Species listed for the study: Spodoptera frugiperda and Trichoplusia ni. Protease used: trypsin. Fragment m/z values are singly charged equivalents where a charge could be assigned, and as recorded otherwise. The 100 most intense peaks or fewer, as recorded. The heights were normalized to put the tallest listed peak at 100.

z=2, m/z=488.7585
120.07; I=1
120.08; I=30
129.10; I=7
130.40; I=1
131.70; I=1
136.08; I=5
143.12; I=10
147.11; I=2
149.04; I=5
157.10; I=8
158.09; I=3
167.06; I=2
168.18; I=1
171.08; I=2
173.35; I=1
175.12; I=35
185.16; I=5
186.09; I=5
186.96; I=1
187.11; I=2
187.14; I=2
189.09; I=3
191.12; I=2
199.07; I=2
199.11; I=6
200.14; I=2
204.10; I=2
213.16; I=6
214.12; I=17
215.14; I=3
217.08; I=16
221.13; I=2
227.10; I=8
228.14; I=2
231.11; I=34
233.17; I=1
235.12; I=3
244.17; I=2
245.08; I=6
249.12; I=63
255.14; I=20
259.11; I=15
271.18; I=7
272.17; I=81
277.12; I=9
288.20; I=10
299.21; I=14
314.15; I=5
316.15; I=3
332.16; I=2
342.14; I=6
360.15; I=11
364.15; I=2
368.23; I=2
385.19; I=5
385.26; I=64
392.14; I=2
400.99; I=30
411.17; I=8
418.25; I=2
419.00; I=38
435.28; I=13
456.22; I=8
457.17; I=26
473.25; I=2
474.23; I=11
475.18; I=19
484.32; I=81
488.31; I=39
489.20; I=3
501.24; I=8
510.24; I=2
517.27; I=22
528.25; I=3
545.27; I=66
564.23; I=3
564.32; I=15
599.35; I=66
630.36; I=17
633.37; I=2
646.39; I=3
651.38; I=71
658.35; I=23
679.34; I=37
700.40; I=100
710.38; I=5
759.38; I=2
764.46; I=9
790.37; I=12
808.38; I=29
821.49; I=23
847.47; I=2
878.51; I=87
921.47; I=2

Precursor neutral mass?
Using (m/z − 1.00728) × 2, the mass is 975.502 Da.

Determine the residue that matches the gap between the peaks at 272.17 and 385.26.
The peaks are 113.09 apart, matching leucine or isoleucine (L/I) with residue mass 113.08.

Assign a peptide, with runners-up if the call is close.
EFTDVIPR [very strong]

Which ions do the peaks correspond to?
120.08 (immonium F), 158.09 (y1-NH3), 175.12 (y1), 185.16 (internal VI-CO), 189.09 (internal TD-CO), 199.07 (internal TD-H2O), 213.16 (internal VI), 217.08 (internal TD), 249.12 (a2), 255.14 (y2-NH3), 259.11 (b2-H2O), 272.17 (y2), 277.12 (b2), 316.15 (internal TDV), 360.15 (b3-H2O), 368.23 (y3-NH3), 385.26 (y3), 475.18 (b4-H2O), 484.32 (y4), 599.35 (y5), 700.40 (y6), 847.47 (y7)